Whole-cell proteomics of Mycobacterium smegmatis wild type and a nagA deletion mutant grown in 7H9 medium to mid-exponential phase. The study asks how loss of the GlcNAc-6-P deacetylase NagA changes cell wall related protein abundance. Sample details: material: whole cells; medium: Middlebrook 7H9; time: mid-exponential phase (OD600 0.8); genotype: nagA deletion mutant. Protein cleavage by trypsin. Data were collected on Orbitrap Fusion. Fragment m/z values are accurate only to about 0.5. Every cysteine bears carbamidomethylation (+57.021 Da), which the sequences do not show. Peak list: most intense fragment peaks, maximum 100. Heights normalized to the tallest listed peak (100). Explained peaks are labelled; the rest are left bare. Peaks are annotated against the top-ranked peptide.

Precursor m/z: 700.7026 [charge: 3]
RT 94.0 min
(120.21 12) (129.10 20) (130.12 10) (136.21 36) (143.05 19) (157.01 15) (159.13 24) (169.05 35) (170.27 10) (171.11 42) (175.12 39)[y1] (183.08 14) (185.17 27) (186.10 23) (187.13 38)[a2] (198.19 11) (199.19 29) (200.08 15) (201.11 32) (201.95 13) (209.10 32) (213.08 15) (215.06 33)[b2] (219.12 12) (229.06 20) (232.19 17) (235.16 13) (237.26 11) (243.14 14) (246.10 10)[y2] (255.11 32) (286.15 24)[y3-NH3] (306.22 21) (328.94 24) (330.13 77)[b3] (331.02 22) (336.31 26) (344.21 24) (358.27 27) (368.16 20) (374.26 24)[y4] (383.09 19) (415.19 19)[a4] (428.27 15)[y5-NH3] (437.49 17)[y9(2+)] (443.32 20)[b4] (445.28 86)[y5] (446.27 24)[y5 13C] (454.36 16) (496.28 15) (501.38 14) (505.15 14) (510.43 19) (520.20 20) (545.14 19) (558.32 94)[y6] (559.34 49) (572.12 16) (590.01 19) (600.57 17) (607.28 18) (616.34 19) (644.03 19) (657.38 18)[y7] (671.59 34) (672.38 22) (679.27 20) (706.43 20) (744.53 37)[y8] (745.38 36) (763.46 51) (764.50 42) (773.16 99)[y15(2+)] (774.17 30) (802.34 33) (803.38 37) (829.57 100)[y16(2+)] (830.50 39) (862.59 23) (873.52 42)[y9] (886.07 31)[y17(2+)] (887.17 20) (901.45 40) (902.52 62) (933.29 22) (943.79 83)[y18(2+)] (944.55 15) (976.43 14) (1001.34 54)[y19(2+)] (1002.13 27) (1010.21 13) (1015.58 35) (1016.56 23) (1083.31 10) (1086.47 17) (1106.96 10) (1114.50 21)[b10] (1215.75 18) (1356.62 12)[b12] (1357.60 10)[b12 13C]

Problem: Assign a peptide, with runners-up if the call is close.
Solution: VDDLLSDRAELESVLAAGAR, 0.99